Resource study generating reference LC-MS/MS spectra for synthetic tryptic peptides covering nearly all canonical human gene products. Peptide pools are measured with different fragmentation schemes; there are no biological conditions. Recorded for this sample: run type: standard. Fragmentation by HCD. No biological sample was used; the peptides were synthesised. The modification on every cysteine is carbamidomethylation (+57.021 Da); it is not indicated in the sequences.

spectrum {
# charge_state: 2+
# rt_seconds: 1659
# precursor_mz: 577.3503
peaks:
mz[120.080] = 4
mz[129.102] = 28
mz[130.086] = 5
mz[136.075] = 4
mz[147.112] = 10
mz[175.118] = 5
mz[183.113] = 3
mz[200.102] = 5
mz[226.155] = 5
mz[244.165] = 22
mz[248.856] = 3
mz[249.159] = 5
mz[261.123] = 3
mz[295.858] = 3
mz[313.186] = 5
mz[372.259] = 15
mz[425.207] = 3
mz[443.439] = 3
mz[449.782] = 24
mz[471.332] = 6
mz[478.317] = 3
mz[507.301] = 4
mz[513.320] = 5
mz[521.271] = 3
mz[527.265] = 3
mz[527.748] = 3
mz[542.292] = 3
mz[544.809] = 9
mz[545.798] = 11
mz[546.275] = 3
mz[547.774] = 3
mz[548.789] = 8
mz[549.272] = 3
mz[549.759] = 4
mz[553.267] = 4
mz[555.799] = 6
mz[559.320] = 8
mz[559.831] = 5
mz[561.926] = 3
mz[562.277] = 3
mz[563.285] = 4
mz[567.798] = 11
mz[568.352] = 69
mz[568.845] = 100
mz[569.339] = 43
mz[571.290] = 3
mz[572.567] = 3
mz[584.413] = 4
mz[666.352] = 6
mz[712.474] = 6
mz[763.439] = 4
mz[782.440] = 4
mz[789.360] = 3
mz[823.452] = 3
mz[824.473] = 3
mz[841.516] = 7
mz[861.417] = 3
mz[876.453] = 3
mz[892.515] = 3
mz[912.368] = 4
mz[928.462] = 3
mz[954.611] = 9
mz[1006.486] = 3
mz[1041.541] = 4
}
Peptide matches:
1. QALEQLVKPK: firm, 99%
PTMs: none
Share of listed intensity explained: 58%
Backbone bonds with an ion: 9 of 9
Neutral mass: 1152.686 Da
Labelled peaks:
- 147.11: y(1)
- 244.17: y(2)
- 372.26: y(3)
- 471.33: y(4)
- 584.41: y(5)
- 712.47: y(6)
- 841.52: y(7)
- 954.61: y(8)
- 513.32: y(9)^2+
- 200.10: b(2)
- 313.19: b(3)
- 782.44: b(7)
- 129.10: y(1)-H2O
- 130.09: y(1)-NH3
- 226.16: y(2)-H2O
- 425.21: b(4)-NH3
- 553.27: b(5)-NH3
- 666.35: b(6)-NH3
- 892.52: b(8)-H2O
- 568.35: precursor-H2O^2+
- 568.85: precursor-NH3^2+